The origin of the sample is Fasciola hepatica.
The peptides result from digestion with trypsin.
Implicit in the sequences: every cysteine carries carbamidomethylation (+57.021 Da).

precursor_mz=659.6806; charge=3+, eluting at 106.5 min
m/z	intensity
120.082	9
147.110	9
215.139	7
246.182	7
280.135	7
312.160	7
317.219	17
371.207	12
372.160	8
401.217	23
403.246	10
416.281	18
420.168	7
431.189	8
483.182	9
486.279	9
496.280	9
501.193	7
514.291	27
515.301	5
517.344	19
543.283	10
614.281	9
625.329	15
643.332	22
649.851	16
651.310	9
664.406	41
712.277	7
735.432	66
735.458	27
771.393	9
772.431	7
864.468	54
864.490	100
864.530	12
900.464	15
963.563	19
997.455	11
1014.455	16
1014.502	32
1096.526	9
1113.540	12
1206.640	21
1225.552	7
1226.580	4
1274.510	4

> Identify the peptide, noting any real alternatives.
LSEALEQENVEAFTVAVK, probability 0.99

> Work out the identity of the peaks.
- imm F, 120.082
- y1, 147.110
- y2, 246.182
- b3-H2O, 312.160
- y3, 317.219
- y4, 416.281
- b5-H2O, 496.280
- int EQEN, 501.193
- b5, 514.291
- y5, 517.344
- b6-H2O, 625.329
- b6, 643.332
- y6, 664.406
- y7, 735.432
- b7, 771.393
- y8, 864.490
- y9, 963.563
- b9-NH3, 997.455
- b9, 1014.455
- b10-NH3, 1096.526
- b10, 1113.540
- y11, 1206.640
- b11-NH3, 1225.552

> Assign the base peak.
The peak at m/z 864.490 is assigned to y8, which represents the last 8 residues (EAFTVAVK), charge 1+.

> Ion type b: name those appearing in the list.
b5, b6, b7, b9 and b10.

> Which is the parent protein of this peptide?
Beta-soluble NSF attachment protein isoform B (D915_002740, A0A4E0RFH1), residues 246 to 263.

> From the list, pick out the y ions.
y1, y2, y3, y4, y5, y6, y7, y8, y9 and y11.